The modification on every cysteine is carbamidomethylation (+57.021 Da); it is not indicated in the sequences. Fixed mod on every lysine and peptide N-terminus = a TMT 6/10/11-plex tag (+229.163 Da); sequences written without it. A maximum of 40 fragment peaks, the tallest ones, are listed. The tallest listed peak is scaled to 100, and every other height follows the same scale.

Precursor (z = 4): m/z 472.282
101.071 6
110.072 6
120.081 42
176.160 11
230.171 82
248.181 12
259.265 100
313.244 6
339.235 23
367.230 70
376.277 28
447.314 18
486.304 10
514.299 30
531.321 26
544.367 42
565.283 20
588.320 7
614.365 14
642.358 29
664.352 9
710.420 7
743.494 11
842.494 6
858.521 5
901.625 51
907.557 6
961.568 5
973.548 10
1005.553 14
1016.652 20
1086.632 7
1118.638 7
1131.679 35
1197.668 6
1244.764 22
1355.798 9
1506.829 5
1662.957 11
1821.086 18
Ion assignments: y1 (376.277), y2 (447.314), y3 (544.367), y4 (901.625), y5 (1016.652), y6 (1131.679), y7 (1244.764), b1 (367.230), b2 (514.299), b3 (642.358), y8-NH3 (1355.798), a1 (339.235), a2 (486.304), a3 (614.365), DDK internal (588.320), immonium Q (101.071), immonium H (110.072), immonium F (120.081), whole tag (230.171)
Best candidate: HFQLDDKPAK 99%
PTMs: only the fixed ones
Calculated mass: 1885.1030 Da
Cleavages seen: 9 of 9
Source protein: Putative DNA-3-methyladenine glycosylase YfjP (yfjP, O31544)
Residues whose order the peaks leave open: none

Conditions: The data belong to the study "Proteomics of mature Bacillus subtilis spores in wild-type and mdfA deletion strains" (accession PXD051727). organism=Bacillus subtilis PY79. Recorded for this sample: strain: PY79; material: mature spores; extract: high pH reversed-phase peptide fraction; fraction: 5. Digestion: trypsin. Measured on Orbitrap Fusion.